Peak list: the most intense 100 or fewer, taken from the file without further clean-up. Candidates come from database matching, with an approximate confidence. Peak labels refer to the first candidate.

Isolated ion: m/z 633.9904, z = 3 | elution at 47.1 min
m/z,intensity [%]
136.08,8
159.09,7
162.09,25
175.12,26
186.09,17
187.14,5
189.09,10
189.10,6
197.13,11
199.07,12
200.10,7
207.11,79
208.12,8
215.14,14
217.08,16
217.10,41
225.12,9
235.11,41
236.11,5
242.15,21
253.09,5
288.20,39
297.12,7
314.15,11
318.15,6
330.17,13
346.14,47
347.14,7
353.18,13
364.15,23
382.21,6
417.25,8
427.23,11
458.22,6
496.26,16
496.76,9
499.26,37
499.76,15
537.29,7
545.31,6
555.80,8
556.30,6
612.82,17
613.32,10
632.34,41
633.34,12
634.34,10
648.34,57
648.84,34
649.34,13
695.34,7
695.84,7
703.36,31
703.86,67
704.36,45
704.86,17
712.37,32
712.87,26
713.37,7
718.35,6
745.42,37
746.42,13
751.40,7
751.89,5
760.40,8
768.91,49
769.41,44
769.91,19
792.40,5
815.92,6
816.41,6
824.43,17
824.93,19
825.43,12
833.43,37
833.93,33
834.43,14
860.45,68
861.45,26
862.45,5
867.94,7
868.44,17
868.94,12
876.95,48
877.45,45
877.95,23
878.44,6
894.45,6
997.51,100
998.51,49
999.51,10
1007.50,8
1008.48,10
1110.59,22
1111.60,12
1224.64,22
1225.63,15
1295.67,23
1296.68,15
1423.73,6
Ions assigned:
175.12,y1
288.20,y2
417.25,y3
545.31,y4
632.34,y5
745.42,y6
860.45,y7
997.51,y8
499.26,y8^2+
1110.59,y9
555.80,y9^2+
1224.64,y10
612.82,y10^2+
1295.67,y11
648.34,y11^2+
1423.73,y12
712.37,y12^2+
768.91,y13^2+
833.43,y14^2+
876.95,y15^2+
235.11,b2
364.15,b3
703.36,y12-H2O^2+
703.86,y12-NH3^2+
760.40,y13-NH3^2+
824.43,y14-H2O^2+
824.93,y14-NH3^2+
867.94,y15-H2O^2+
868.44,y15-NH3^2+
217.10,b2-H2O
346.14,b3-H2O
207.11,a2
186.09,internal AN
189.09,internal SE-CO
199.07,internal SE-H2O
200.10,internal QA
217.08,internal SE
242.15,internal LQ
253.09,internal HD
314.15,internal QAN
330.17,internal SEL
427.23,internal LQAN
458.22,internal SELQ
208.12,a2 isotope
236.11,b2 isotope
347.14,b3-H2O isotope
499.76,y8^2+ isotope
556.30,y9^2+ isotope
613.32,y10^2+ isotope
633.34,y5 isotope
634.34,y5 2nd isotope
648.84,y11^2+ isotope
649.34,y11^2+ 2nd isotope
704.36,y12-NH3^2+ isotope
704.86,y12-NH3^2+ 2nd isotope
712.87,y12^2+ isotope
713.37,y12^2+ 2nd isotope
746.42,y6 isotope
769.41,y13^2+ isotope
769.91,y13^2+ 2nd isotope
825.43,y14-NH3^2+ isotope
833.93,y14^2+ isotope
834.43,y14^2+ 2nd isotope
861.45,y7 isotope
862.45,y7 2nd isotope
868.94,y15-NH3^2+ isotope
877.45,y15^2+ isotope
877.95,y15^2+ 2nd isotope
878.44,y15^2+ 3rd isotope
998.51,y8 isotope
999.51,y8 2nd isotope
1111.60,y9 isotope
1225.63,y10 isotope
1296.68,y11 isotope
Possible sequences:
  FSELQANIHDISQEIR (0.99)
Modifications: none; Calculated mass: 1898.9486 Da; Error: +0.4 ppm; Explained intensity: 89%; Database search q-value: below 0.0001; Neutral mass: 1898.949 Da; Order not fixed by the main ion series: none

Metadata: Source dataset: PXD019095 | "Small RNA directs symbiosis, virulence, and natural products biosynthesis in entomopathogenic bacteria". The analysed material came from Photorhabdus laumondii. Protease used: trypsin. Measured on Q Exactive.